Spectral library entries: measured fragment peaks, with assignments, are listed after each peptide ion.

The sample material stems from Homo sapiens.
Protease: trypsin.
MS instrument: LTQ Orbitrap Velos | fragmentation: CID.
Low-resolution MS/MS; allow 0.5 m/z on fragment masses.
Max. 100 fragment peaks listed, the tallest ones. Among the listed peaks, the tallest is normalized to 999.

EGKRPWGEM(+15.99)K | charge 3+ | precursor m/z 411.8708
<peaks>
470.8 : 999 "b8++"
294.1 : 383 "y2"
480.2 : 335 "y4"
370.8 : 326
406.3 : 321 "b7++"
494.4 : 280
607.4 : 235
314.1 : 213 "b8+++"
495.4 : 144
356.8 : 140
456.9 : 136
462.4 : 111
481.2 : 108 "y4 M+1"
120.0 : 107
608.4 : 95
463.2 : 88
305.7 : 80
503.5 : 76
240.7 : 76
295.0 : 72
471.8 : 69
400.3 : 66
544.7 : 64
377.9 : 63
314.8 : 62
754.5 : 62
226.6 : 61
343.2 : 55
452.3 : 55
129.0 : 47
233.2 : 44
627.4 : 41
423.2 : 40
403.4 : 38
609.5 : 38
453.4 : 37
261.1 : 36
755.5 : 33
628.4 : 33
372.1 : 32
482.1 : 31
553.5 : 29
231.6 : 28
461.5 : 26
276.2 : 23
496.4 : 22
449.0 : 22
362.5 : 22
201.1 : 21
394.2 : 21
582.3 : 20
600.4 : 19
348.2 : 19
611.3 : 17
277.1 : 16
457.8 : 16
859.4 : 16
579.4 : 16
476.3 : 15
130.1 : 15
219.1 : 14
599.3 : 14
304.2 : 14
532.3 : 13
521.7 : 13
940.5 : 11
306.6 : 11
446.4 : 11
424.5 : 10
662.5 : 10
121.1 : 10
</peaks>
Confidence in the match: near certain, 98%

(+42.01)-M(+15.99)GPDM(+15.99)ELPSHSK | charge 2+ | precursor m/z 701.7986
<peaks>
670.0 : 999
607.4 : 884 "y11++"
684.3 : 880
555.4 : 853 "y5"
693.1 : 832 "precursor-H2O++"
683.4 : 728
692.2 : 383
659.3 : 297
556.4 : 247 "y5 M+1"
661.4 : 246
690.1 : 232
527.3 : 212
685.4 : 212
652.6 : 207
637.1 : 207
689.1 : 204
735.4 : 168 "b6"
578.9 : 167 "y10++"
637.9 : 165
546.3 : 164
667.4 : 160
671.2 : 155
675.3 : 150
640.8 : 148
681.6 : 143
660.8 : 139
414.3 : 130
668.5 : 129
598.7 : 127
686.3 : 123
672.5 : 122
372.1 : 120
646.5 : 119
537.3 : 117 "y5-H2O"
575.5 : 116
570.3 : 116
674.1 : 114
666.4 : 112
657.4 : 111
371.3 : 108 "y3"
944.7 : 107
625.9 : 106
682.7 : 104
638.6 : 103
623.1 : 103
569.2 : 102
528.4 : 102
413.0 : 102
586.3 : 102
482.3 : 101
680.4 : 100
536.4 : 99
458.4 : 99 "y4"
658.4 : 97
610.6 : 95
552.1 : 90
641.7 : 88
739.0 : 87
547.4 : 85
296.3 : 84
609.4 : 81
544.2 : 80
654.9 : 80
1213.7 : 79 "y11"
566.6 : 78
792.3 : 78
405.3 : 76
535.4 : 74
867.6 : 74
664.3 : 73
525.4 : 72
499.5 : 72
784.5 : 72
538.3 : 71
603.7 : 71
608.8 : 71
677.2 : 70
553.3 : 70
639.4 : 70
1128.9 : 69
656.7 : 69
551.3 : 69
472.4 : 68
848.5 : 68
511.2 : 67
359.3 : 67
803.3 : 67
679.2 : 67
500.3 : 66
213.1 : 65
801.2 : 65
595.3 : 65
655.7 : 64
852.7 : 62
722.7 : 61
450.3 : 61
620.3 : 60
588.8 : 59
360.5 : 59
619.6 : 59
</peaks>
Confidence in the match: near certain, 98%